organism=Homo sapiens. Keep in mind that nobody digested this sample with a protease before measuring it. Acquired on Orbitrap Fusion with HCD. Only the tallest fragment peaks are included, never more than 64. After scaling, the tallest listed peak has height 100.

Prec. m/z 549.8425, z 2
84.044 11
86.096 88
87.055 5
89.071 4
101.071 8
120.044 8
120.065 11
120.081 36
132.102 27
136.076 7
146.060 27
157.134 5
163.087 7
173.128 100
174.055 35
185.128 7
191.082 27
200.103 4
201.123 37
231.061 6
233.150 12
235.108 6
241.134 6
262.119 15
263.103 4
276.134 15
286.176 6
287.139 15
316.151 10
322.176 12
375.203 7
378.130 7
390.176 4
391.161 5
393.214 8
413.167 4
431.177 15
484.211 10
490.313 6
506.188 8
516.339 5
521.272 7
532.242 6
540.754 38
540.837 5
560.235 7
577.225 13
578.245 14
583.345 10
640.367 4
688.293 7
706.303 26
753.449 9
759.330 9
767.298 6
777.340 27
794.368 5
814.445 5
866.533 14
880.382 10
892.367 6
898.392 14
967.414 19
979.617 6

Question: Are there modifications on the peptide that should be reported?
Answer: No, none to report.

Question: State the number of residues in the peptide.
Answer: Its length is 11 residues.

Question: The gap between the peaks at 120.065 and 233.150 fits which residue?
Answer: It works out to 113.085, which fits leucine or isoleucine (L/I) (residue mass 113.084).

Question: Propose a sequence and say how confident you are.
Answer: ALIEGVGILLT - 0.99

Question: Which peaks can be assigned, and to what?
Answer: 120.065 (y1) | 233.150 (y2) | 516.339 (y5) | 185.128 (b2) | 583.345 (b6) | 640.367 (b7) | 753.449 (b8) | 866.533 (b9) | 979.617 (b10) | 157.134 (a2) | 540.837 (p-H2O²⁺) | 84.044 (immonium E-H2O) | 86.096 (immonium L/I)